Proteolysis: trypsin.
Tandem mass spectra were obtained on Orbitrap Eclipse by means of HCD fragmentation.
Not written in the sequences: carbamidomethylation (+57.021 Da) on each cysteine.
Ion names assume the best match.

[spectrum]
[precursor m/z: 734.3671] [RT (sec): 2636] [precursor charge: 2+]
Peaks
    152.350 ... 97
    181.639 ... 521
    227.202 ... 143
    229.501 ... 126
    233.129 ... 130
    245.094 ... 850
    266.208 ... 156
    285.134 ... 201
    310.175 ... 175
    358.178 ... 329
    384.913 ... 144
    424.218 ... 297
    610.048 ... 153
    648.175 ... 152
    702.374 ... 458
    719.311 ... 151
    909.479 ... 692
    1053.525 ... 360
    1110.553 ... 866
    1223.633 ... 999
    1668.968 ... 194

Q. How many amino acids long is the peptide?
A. Number of residues: 13.

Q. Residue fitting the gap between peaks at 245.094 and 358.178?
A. Delta = 113.084; match: leucine or isoleucine (L/I) (residue mass 113.084).

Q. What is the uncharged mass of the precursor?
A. 1466.720 Da, obtained as 2 × (m/z − 1.00728).

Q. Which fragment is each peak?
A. b2 (245.094); y2 (310.175); b3 (358.178); y3 (424.218); y7 (909.479); y9 (1053.525); y10 (1110.553); y11 (1223.633)

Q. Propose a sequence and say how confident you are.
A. PM[Oxidation]LGGSPFQINYK (prob. 99%)

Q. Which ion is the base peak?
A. The ion at m/z 1223.633 is y11, corresponding to the last 11 residues (LGGSPFQINYK), charge 1+.